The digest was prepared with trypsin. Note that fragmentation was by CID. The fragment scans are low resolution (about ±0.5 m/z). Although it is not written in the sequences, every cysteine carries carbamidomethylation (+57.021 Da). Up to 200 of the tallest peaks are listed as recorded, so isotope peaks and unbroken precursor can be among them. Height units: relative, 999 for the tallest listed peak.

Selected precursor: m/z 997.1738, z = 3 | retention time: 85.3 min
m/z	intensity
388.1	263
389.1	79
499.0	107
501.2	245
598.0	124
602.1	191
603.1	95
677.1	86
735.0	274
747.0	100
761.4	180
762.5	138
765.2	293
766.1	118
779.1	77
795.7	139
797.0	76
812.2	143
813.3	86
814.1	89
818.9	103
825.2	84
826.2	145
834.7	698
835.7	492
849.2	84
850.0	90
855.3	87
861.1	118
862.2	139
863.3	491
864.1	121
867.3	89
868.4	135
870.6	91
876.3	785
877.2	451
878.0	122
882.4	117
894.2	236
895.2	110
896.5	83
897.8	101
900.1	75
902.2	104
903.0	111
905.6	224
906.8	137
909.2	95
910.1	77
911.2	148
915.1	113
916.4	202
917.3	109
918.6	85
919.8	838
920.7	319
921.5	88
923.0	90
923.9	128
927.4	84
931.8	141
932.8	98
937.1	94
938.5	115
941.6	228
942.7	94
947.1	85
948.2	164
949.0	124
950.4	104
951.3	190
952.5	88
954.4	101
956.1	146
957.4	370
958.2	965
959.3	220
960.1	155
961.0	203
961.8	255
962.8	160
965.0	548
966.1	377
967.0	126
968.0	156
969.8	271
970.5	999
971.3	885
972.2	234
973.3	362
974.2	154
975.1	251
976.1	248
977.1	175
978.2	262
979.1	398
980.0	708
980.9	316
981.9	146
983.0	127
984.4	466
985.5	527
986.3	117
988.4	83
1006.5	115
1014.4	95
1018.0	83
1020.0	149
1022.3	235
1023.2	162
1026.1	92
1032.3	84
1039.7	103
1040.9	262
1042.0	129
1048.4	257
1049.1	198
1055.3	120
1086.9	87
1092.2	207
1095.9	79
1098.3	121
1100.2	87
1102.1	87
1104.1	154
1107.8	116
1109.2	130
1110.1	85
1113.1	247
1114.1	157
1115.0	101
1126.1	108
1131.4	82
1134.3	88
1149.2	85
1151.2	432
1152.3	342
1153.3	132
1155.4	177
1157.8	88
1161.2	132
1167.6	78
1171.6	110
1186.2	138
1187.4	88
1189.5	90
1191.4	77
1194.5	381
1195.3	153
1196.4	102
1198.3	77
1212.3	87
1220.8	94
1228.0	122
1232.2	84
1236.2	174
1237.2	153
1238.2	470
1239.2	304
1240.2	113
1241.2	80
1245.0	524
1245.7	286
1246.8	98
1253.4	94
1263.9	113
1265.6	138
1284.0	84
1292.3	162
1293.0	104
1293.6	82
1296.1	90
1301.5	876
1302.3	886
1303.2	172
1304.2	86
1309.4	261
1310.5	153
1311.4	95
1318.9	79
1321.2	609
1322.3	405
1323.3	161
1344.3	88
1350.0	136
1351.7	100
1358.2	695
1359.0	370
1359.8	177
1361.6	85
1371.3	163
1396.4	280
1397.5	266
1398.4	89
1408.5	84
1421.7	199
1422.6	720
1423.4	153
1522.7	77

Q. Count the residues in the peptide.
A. The peptide is 25 residues long.

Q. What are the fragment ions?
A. y3 388.1, y4 501.2, y5 602.1, y6 765.2, y7 894.2, y8 1022.3, y9 1151.2, y14++ 876.3, y17++ 1040.9, b8 909.2, b10 1109.2, b11 1238.2, b14++ 834.7, b15++ 863.3, b16++ 919.8, b17++ 984.4, b18++ 1048.4, b20++ 1194.5, b21++ 1245.0, b22++ 1301.5, b23++ 1358.2, b7-NH3 779.1, y11 or y22++ 1321.2, y3 13C 389.1, y5 13C 603.1, y6 13C 766.1, y7 13C 895.2, y8 13C 1023.2, b10 13C 1110.1, y9 13C 1152.3, b11 13C 1239.2

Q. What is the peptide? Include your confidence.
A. IFSHPDVLAEEPWFGIEQEYTLLQK
P(correct): 0.99

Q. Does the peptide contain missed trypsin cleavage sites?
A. Missed sites: 0.

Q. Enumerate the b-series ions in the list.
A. b8, b10, b11, b14, b15, b16, b17, b18, b20, b21, b22 and b23.

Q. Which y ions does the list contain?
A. y3, y4, y5, y6, y7, y8, y9, y14 and y17.

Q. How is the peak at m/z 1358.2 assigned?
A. m/z: 1358.2 | Ion: b23++ | Description: the first 23 residues (IFSHPDVLAEEPWFGIEQEYTLL), charge 2+